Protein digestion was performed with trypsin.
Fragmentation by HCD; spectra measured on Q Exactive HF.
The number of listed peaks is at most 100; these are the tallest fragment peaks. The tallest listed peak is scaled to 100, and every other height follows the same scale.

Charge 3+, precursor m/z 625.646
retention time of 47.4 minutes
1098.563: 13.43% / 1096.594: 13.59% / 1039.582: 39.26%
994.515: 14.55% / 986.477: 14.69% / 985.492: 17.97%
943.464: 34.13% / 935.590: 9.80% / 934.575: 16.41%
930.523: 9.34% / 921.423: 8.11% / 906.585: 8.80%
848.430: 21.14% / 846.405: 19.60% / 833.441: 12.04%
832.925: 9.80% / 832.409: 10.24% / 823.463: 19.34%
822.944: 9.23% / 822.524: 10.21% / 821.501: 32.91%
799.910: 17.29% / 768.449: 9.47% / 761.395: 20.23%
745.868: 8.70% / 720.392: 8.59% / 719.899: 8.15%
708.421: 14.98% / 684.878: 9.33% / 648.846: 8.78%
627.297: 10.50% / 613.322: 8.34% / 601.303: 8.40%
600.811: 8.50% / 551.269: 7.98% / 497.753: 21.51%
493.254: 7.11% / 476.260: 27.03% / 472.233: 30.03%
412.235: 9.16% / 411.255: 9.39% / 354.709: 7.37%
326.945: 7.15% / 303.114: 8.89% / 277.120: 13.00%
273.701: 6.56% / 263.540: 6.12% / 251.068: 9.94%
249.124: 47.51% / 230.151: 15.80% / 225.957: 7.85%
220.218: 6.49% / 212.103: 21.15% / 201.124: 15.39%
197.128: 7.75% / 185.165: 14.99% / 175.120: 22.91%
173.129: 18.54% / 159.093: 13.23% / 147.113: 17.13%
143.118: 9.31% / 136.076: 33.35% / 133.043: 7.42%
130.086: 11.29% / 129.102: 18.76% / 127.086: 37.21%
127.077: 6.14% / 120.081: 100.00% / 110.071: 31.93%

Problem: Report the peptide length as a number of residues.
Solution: Its length is 17 residues.

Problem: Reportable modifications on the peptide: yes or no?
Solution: Yes, this peptide has carbamidomethylation on C3.

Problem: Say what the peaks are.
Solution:
| m/z | ion |
|---|---|
| 175.120 | y1 |
| 551.269 | y5 |
| 761.395 | y7 |
| 848.430 | y8 |
| 985.492 | y9 |
| 493.254 | y9++ |
| 1098.563 | y10 |
| 648.846 | y12++ |
| 719.899 | y14++ |
| 799.910 | y15++ |
| 277.120 | b2 |
| 249.124 | a2 |
| 303.114 | int. C[Carbamidomethyl]AA |
| 110.071 | imm H |
| 120.081 | imm F |
| 133.043 | imm C(cam) |

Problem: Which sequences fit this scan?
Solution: FEC[Carbamidomethyl]AAVVLHSPLTSGMR
Est. probability: 0.99

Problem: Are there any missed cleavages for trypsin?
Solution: None were missed.

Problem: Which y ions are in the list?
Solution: y1, y5, y7, y8, y9, y10, y12, y14 and y15.